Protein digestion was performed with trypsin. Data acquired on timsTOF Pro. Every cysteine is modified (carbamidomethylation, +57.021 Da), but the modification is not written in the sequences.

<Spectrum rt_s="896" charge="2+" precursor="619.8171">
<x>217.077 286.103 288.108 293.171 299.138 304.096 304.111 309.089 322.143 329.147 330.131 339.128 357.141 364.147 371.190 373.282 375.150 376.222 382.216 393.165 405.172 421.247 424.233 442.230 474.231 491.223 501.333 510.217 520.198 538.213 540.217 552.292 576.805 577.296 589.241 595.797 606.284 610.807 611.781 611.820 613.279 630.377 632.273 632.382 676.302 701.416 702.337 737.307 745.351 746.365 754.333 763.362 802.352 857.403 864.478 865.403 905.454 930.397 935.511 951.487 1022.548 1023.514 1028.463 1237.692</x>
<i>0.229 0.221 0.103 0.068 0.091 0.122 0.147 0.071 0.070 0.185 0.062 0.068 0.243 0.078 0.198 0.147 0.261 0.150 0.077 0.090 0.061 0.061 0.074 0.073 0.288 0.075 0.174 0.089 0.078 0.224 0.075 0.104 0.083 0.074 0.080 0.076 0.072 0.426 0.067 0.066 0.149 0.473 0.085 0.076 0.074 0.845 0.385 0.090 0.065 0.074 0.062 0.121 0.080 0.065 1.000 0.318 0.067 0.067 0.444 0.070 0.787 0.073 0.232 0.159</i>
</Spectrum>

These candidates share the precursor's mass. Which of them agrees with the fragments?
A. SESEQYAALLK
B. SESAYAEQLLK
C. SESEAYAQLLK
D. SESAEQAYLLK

B, peptide SESAYAEQLLK. Matching b and y ions: 4 for A, 10 for B, 5 for C and 6 for D.

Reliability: 0.99
Peaks accounted for: 286.103 (b3-H2O), 304.111 (b3), 329.147 (int(AEQ)), 357.141 (b4-H2O), 364.147 (int(YAE)), 371.190 (int(EQL)), 373.282 (y3), 375.150 (b4), 424.233 (y7-NH3++), 442.230 (int(AEQL)), 501.333 (y4), 510.217 (a5), 520.198 (b5-H2O), 538.213 (b5), 610.807 (precursor-H2O++), 630.377 (y5), 701.416 (y6), 864.478 (y7), 935.511 (y8), 1022.548 (y9)